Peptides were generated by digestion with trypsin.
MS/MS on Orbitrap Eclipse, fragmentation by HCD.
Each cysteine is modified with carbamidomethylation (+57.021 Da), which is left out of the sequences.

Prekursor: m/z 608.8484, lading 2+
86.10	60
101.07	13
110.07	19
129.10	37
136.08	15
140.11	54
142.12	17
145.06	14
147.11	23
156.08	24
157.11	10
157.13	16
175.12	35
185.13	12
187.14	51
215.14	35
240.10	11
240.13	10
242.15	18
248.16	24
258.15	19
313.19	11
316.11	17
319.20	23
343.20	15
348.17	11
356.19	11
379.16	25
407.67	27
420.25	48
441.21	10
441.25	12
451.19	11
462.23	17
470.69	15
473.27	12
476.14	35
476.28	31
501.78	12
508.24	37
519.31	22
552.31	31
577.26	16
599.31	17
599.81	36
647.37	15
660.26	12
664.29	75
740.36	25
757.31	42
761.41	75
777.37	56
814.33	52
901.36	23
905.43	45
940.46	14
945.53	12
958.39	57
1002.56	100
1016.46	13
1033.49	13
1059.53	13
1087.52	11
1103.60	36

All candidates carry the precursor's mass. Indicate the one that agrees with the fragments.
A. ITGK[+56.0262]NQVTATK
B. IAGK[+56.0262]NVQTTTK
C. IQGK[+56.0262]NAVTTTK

A
Matches (b and y ions) = 14 for A, 6 for B and 5 for C.

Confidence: probable
Ions assigned:
86.10 → imm L/I
101.07 → imm Q
129.10 → y1-H2O
147.11 → y1
187.14 → a2
215.14 → b2
248.16 → y2
319.20 → y3
343.20 → internal TGK[+56.0262]
356.19 → internal GK[+56.0262]N
420.25 → y4
473.27 → y8 2+
501.78 → y9 2+
519.31 → y5
552.31 → y10 2+
647.37 → y6
761.41 → y7
945.53 → y8
1002.56 → y9
1103.60 → y10